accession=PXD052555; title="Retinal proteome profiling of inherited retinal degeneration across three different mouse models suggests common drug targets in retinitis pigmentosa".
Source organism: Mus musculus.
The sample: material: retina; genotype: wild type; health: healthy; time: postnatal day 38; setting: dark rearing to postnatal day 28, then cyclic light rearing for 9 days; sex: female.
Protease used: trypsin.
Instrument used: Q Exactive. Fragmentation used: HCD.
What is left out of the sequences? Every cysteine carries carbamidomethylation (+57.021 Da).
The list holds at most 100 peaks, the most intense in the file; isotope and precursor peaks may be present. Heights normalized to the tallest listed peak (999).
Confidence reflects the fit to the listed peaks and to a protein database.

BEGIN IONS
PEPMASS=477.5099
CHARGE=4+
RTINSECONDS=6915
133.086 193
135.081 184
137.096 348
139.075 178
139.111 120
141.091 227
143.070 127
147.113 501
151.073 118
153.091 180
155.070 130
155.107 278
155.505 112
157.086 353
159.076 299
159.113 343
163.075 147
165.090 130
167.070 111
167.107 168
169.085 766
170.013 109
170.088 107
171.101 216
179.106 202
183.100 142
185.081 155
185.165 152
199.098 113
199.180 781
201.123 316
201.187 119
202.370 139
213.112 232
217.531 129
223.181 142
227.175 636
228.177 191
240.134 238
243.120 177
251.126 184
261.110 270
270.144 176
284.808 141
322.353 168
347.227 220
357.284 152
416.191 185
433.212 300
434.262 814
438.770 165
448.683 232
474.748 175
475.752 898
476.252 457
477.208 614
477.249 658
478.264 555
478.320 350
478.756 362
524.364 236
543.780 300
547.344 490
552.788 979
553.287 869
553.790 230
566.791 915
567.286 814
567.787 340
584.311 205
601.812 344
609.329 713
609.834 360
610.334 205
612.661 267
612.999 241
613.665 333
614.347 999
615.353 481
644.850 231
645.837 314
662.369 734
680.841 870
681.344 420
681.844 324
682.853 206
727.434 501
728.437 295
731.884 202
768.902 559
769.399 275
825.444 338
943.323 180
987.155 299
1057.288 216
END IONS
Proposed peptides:
* ASVLGQLASLPGLDLSSLK + a calcium ion in place of two protons (+37.947 Da) (site open): 0.40
Fragment ions: 147.11 is y1 +K, 347.23 is y3 +SL, 434.26 is y4 +S, 547.34 is y5 +L, 768.90 is y15^2+, 825.44 is y16^2+ +L, 159.08 is b2 +AS, 731.88 is y14-17^2+, 240.13 is b3-18, 769.40 is y15^2+ isotope